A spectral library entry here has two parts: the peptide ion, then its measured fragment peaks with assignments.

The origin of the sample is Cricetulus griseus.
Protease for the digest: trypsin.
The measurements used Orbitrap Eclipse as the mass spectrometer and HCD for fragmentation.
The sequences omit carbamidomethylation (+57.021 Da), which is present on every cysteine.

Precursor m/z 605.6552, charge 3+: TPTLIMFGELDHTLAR
147.113 17
169.133 33
171.113 54 a2
175.119 27 y1
181.628 27
183.113 24
187.144 37 internal-TL-CO
197.129 34 internal-TL-H2O
199.108 48 b2
199.181 33 internal-LI-CO
201.123 50
211.108 14
215.139 42 internal-TL
217.137 22 internal-IM-CO
227.175 24 internal-LI
229.118 22
245.132 15 internal-IM
251.121 15
269.125 13
282.145 14 b3-H2O
299.177 17 y5(2+)
300.156 22 b3
310.213 16 internal-TLI-H2O
312.192 13 internal-PTL
328.223 14 internal-TLI
357.159 13
371.139 26
395.229 17 b4-H2O
413.238 23 b4
460.288 29 y4
499.798 36
506.265 38 y9(2+)
551.332 14
570.795 14 y10-H2O(2+)
571.973 50 y15(3+)
576.808 13
579.800 70 y10(2+)
597.348 36 y5
599.650 17 precursor-H2O(3+)
614.309 22
615.820 17
633.351 15
645.320 100 y11(2+)
665.356 13
673.877 14
701.862 85 y12(2+)
712.376 34 y6
713.880 74
727.394 19
758.404 32 y13(2+)
758.906 33 y13(2+) isotope
764.398 13
793.897 19
808.928 36 y14(2+)
825.458 24 y7
874.462 16
942.516 20
984.567 13
998.587 12
1011.523 59 y9
1117.548 21
1158.592 51 y10
1230.630 25
1289.633 29 y11
Certainty: secure, 99%

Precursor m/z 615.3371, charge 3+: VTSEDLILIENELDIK
147.113 16 y1
169.097 29
173.129 14 a2
175.119 27
181.628 27
199.180 10
201.124 100 b2
214.119 11
227.176 10
228.135 9
229.119 74
234.145 31
260.198 9 y2
268.166 33
270.145 10 b3-H2O
305.182 36
351.203 9
355.198 25
369.214 9
397.209 10
418.267 25
419.728 11
424.220 23
442.230 11
468.246 14
481.207 9
496.277 13
517.336 21
532.982 14
537.305 26
546.243 10
555.315 26
628.374 13
629.372 18
645.310 16 b6
645.394 72
652.332 15
654.384 12
655.386 17
670.342 14
731.395 20 y6
758.393 13 b7
758.478 22
759.481 29
765.414 11
766.419 14
783.425 18
784.430 18
798.965 9
799.458 13
807.472 11
807.971 23
842.427 10 y7-H2O
845.511 30
846.514 40
860.436 32 y7
943.533 11
959.554 43
960.556 76
973.522 25 y8
1058.621 19
1059.625 35
1086.603 14 y9
1347.773 12
Certainty: secure, 99%